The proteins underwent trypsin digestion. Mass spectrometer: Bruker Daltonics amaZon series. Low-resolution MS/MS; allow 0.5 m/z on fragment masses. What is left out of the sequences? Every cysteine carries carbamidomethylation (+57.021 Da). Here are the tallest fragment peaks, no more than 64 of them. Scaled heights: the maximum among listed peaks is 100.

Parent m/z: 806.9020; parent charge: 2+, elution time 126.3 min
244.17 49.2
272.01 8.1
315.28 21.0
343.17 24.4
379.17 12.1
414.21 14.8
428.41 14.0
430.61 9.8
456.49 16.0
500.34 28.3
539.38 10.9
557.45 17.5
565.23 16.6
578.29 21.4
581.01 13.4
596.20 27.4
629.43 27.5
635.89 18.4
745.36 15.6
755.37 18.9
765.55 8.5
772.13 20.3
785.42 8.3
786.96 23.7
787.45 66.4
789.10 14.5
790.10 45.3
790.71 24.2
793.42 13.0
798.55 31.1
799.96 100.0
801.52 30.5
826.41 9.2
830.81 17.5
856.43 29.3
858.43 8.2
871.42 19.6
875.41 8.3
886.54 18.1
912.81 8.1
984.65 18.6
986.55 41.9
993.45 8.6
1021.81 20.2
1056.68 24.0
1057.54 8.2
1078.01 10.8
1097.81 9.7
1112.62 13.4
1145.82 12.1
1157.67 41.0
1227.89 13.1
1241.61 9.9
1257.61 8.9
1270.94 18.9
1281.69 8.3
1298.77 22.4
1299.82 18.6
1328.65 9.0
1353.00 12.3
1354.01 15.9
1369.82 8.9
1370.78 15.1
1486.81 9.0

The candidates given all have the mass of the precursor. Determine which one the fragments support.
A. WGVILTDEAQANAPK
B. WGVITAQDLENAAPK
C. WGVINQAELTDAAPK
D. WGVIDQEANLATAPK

B.

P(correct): 99%
Annotation: 244.17 y2 or b2 | 1157.67 y11 | 500.34 y5 | 629.43 y6 | 343.17 b3 | 1056.68 y10 | 1298.77 b12 | 315.28 y3 or a3 | 871.42 b8 | 984.65 b9 | 1299.82 b12 iso1 | 635.89 y12^2+ | 557.45 b5 | 456.49 b4 | 428.41 a4 | 539.38 b5-H2O | 1369.82 y13 or b13 | 1281.69 b12-NH3 | 1057.54 y10 iso1